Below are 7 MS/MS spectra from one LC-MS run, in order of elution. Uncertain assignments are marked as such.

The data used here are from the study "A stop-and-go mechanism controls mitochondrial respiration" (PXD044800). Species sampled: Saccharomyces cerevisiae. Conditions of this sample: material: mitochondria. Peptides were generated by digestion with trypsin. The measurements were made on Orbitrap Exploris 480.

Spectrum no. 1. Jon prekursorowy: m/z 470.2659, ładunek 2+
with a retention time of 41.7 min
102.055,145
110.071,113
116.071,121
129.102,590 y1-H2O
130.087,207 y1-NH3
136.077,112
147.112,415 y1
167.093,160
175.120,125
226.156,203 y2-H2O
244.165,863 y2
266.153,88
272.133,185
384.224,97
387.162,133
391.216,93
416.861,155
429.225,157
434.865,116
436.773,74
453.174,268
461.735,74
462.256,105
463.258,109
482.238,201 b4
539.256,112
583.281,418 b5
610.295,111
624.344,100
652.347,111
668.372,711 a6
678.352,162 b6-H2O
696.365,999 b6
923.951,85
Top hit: LRD(-h2o)DTLPK
Estimated probability: 0.45
Next best: LRDD(-h2o)TLPK (prob. 0.45); another sequence or form (prob. 0.10)
Organism: Saccharomyces cerevisiae

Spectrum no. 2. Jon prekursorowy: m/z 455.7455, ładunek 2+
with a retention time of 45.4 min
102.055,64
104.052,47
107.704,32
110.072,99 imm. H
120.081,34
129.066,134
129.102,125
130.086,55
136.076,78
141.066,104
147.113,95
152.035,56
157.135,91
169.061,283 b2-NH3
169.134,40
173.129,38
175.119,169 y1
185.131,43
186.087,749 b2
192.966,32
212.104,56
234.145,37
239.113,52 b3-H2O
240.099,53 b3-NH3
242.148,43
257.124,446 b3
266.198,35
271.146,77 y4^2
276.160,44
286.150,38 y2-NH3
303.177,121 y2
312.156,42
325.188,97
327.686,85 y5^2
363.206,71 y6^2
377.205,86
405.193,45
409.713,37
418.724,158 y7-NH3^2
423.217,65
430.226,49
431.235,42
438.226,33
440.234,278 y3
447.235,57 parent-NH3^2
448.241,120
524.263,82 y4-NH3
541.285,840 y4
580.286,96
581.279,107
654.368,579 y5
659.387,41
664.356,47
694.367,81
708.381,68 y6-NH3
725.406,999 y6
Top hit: GQAITHQR
Estimated probability: 0.99
Next best: n/a
Matched intensity: 70% | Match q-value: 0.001 | Organism: Saccharomyces cerevisiae | Residues whose order the peaks leave open: G1-Q2

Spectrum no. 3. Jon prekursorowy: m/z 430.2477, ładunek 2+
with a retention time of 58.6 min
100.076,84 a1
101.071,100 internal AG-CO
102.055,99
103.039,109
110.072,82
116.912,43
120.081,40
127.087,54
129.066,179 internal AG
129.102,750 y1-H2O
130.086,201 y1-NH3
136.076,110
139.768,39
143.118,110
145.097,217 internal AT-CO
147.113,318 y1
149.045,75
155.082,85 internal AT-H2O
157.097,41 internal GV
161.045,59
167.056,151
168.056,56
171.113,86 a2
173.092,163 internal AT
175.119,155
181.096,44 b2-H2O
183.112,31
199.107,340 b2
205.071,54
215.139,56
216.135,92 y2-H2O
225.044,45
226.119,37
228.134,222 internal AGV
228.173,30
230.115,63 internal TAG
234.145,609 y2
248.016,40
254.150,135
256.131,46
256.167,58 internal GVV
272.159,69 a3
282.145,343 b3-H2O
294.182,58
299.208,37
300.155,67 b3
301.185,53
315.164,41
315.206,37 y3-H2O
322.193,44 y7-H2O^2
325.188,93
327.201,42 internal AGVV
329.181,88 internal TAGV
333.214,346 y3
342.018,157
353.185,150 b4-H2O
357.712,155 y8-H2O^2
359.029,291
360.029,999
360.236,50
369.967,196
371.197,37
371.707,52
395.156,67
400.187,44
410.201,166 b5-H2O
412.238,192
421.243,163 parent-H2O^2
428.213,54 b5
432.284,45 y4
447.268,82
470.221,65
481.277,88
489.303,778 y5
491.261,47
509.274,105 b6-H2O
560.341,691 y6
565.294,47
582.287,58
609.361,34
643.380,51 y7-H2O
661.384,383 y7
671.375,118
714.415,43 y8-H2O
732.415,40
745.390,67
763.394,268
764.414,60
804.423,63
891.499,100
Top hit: (fo)-VATAGVVSK
Estimated probability: 0.90
Next best: n/a
Matched intensity: 59% | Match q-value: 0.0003 | Organism: Saccharomyces cerevisiae | Residues whose order the peaks leave open: V1-A2

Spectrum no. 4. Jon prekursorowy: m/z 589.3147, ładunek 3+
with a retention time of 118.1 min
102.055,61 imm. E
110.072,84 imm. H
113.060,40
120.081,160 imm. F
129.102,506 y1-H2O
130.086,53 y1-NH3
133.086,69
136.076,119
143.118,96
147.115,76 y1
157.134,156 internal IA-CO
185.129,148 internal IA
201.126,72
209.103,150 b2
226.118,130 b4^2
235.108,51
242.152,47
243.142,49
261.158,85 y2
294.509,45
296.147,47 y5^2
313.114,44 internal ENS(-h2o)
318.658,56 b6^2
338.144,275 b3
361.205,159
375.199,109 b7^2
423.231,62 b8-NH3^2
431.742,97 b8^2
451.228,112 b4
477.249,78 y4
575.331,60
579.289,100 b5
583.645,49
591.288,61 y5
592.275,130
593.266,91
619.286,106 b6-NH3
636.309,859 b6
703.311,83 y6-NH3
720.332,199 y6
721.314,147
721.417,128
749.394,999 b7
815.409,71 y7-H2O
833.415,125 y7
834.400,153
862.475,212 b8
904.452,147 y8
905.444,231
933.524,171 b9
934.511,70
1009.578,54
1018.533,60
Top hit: AHEIQGIIALENS(-h2o)FNK
Estimated probability: 0.80
Next best: another sequence or form (prob. 0.20)

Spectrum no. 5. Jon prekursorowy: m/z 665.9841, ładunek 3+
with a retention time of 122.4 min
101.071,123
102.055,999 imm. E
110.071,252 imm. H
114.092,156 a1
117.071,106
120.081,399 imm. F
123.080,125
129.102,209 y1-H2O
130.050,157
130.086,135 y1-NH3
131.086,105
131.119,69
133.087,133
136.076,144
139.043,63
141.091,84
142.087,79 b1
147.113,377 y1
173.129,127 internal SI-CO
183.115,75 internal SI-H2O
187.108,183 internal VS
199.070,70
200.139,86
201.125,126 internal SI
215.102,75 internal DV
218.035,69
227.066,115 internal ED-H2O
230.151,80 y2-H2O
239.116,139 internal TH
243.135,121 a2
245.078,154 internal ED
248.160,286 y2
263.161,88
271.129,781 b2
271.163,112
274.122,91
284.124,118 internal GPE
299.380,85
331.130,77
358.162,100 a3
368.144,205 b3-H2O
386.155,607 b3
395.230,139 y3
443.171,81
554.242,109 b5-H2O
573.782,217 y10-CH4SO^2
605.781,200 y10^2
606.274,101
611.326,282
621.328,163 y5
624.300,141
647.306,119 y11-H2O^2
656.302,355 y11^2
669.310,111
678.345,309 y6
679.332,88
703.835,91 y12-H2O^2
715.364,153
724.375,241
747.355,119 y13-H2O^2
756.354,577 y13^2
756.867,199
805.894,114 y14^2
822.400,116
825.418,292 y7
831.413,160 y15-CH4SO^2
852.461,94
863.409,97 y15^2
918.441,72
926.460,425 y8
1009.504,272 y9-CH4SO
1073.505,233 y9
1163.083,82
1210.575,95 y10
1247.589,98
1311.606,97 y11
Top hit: (fo)-LEDVSITHM(ox)TFGPEFTK
Estimated probability: 0.80
Next best: another sequence or form (prob. 0.20)

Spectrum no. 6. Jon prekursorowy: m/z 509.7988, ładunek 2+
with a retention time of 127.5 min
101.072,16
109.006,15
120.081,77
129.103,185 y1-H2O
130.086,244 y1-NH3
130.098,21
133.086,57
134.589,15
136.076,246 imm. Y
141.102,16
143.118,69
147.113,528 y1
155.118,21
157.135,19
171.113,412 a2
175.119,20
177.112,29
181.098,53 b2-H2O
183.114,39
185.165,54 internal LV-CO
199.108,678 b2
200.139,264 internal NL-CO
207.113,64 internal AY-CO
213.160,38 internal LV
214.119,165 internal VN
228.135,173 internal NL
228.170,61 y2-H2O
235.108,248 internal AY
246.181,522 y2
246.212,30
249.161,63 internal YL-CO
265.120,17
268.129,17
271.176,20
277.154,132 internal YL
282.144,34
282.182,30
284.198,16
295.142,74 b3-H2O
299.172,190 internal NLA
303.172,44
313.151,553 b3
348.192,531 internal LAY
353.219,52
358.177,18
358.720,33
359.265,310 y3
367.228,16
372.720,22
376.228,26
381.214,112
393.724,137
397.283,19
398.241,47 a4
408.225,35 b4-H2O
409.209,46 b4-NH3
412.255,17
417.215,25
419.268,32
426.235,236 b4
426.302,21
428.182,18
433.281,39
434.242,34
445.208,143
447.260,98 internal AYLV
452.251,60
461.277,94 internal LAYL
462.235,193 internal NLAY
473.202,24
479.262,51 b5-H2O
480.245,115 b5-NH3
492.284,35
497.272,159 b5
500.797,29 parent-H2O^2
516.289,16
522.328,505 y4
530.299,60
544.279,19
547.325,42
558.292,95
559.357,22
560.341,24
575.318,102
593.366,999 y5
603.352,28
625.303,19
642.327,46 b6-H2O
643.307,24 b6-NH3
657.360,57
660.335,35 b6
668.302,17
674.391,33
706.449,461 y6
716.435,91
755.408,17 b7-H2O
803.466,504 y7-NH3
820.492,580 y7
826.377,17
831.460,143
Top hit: (fo)-AVNLAYLVK
Estimated probability: 0.40
Next best: another sequence or form (prob. 0.60)

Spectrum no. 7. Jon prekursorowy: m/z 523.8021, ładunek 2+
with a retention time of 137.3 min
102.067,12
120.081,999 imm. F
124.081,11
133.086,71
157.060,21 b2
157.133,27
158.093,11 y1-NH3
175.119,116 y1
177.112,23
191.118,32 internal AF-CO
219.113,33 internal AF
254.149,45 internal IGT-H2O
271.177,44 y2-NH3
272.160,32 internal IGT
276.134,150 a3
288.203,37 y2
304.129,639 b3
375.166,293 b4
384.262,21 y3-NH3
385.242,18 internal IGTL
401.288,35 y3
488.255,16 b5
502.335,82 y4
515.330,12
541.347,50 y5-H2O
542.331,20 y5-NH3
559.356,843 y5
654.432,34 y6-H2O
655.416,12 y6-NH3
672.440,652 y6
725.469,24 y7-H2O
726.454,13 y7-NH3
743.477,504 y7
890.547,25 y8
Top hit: (fo)-GAFAIGTLIR
Estimated probability: 0.90
Next best: n/a
Matched intensity: 97% | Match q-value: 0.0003 | Organism: Saccharomyces cerevisiae | Residues whose order the peaks leave open: G1-A2